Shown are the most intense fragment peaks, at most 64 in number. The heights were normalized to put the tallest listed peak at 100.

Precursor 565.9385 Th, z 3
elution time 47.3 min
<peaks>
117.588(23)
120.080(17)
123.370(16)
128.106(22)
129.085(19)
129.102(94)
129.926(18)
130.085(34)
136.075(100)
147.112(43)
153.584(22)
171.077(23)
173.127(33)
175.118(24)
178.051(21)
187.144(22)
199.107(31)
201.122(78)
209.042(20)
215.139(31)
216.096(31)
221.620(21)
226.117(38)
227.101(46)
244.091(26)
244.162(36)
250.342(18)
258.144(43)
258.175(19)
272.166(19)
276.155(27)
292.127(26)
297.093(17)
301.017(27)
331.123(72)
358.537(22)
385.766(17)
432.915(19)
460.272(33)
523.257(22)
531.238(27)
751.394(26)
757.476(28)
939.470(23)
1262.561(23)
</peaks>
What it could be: {"VTSQDPESTYQALEK": "99%"}
Mods: none
Elemental formula: C72H114N18O29
Calculated monoisotopic mass: 1694.7999 Da
Share of listed intensity explained: 45%
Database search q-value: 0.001
From protein: Chaperone protein ClpB (clpB, A0A0K2GCG7)
Position in protein: 148-162
Species: Nitrospira moscoviensis
Precursor neutral mass: 1694.794 Da
Order not shown by the fragments: V1-T2, S3-D5, P6-E7, S8-T9, Y10-Q11, A12-L13
Assignments: 147.112 (y1), 276.155 (y2), 460.272 (y4), 751.394 (y6), 939.470 (y8), 201.122 (b2), 531.238 (b5), 129.102 (y1-H2O), 130.085 (y1-NH3), 258.144 (y2-H2O), 173.127 (a2), 331.123 (internal SQD), 136.075 (immonium Y)

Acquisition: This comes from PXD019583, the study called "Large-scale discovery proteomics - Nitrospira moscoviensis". This one is from Nitrospira moscoviensis. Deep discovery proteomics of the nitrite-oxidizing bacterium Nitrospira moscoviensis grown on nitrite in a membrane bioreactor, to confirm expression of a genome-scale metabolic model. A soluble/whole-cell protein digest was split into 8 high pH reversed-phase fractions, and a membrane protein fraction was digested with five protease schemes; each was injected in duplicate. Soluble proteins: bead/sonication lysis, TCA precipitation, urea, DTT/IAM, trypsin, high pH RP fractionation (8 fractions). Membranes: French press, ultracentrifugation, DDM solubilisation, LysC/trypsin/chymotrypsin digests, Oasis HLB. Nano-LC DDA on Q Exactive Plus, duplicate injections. Experimental condition: run type: fraction series; strain: M-1; genome: NZ_CP011801.1; material: cells; medium: NOB mineral salts medium with nitrite; setting: membrane bioreactor, steady state; extract: soluble protein fraction, high pH reversed-phase fractionated; fraction: high pH fraction 2. Protease for the digest: trypsin.